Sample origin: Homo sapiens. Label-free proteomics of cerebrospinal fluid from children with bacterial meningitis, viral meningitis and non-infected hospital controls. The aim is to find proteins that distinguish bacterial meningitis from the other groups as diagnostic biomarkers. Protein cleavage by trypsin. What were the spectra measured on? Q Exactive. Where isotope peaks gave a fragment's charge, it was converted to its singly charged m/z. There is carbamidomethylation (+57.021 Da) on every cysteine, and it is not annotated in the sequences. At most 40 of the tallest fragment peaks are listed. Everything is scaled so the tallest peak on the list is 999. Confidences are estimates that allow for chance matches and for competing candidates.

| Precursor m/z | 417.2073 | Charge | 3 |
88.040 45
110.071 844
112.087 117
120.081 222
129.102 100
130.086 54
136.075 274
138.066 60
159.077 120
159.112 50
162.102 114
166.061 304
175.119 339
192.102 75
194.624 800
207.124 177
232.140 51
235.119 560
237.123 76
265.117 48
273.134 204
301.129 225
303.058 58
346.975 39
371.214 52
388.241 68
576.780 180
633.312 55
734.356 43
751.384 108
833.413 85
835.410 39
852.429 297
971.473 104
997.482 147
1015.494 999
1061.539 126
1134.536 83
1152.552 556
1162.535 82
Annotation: 88.040 -> Imm-D; 110.071 -> Imm-H; 112.087 -> Imm-R-NH3; 120.081 -> Imm-F; 136.075 -> Imm-Y; 175.119 -> y_1; 194.624 -> y_3^2; 207.124 -> a_2; 235.119 -> b_2; 237.123 -> int. YT-CO; 265.117 -> int. YT; 273.134 -> int. HY-CO; 301.129 -> int. HY; 371.214 -> y_3-NH3; 388.241 -> y_3; 576.780 -> y_9^2; 633.312 -> y_5-NH3; 734.356 -> y_6-NH3; 751.384 -> y_6; 835.410 -> y_7-NH3; 852.429 -> y_7; 997.482 -> y_8-H2O; 1015.494 -> y_8; 1134.536 -> y_9-H2O; 1152.552 -> y_9
Possible peptides:
1. PHYTTFDGRR [confident]
Calculated monoisotopic mass: 1248.6000 Da; Explained intensity: 82%; Bond coverage: 6 of 9; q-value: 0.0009; From protein: IgGFc-binding protein (FCGBP, Q9Y6R7); Protein's organism: Homo sapiens; Measured neutral mass: 1248.600 Da; Specificity: one end was not made by the enzyme; Order taken from the database: T5-D7, G8-R9